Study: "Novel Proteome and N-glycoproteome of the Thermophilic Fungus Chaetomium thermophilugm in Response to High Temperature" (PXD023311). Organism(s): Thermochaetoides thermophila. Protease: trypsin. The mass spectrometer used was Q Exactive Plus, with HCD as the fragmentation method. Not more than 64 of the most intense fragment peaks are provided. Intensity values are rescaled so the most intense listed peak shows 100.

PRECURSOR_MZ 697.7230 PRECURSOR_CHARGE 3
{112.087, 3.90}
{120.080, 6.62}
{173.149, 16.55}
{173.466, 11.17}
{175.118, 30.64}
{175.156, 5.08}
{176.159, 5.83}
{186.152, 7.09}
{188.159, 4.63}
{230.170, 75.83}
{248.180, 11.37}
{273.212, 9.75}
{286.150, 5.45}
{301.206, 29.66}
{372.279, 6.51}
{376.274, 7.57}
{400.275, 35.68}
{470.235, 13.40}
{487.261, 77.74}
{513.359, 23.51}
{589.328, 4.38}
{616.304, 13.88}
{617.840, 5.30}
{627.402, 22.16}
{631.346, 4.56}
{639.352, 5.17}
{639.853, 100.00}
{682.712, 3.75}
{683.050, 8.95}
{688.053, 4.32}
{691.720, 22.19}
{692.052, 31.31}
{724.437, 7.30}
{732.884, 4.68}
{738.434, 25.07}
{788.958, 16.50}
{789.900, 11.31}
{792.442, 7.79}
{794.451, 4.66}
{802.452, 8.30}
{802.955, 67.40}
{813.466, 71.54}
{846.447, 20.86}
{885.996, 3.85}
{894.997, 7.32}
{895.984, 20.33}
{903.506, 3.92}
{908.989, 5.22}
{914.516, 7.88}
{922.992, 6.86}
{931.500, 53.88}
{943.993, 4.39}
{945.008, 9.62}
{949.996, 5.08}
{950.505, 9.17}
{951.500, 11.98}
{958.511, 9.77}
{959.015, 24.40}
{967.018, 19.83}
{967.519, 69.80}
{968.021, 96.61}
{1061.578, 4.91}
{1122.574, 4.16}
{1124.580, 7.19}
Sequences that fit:
  [TMT6plex]-AVINADTFK[TMT6plex]E[Carbamidomethyl]PSQR (0.30)
Matched peaks: 639.853 y8 2+; 487.261 y4; 230.170 tag ion; 813.466 b6; 802.955 b10 2+; 400.275 b2; 692.052 p-NH3 3+; 175.118 y1; 301.206 b1; 513.359 b3; 691.720 p-H2O 3+; 627.402 b4; 846.447 y12 2+; 895.984 y13 2+; 470.235 y4-NH3; 789.900 y11 2+; 273.212 a1; 950.505 b13-NH3 2+; 914.516 b7; 792.442 int. TFK[TMT6plex]E[Carbamidomethyl]; 894.997 b12 2+; 120.080 imm(F); 372.279 a2; 286.150 y2-NH3; 1061.578 b8; 732.884 y10 2+; 589.328 y7 2+; 112.087 imm(R-NH3); 885.996 b12-H2O 2+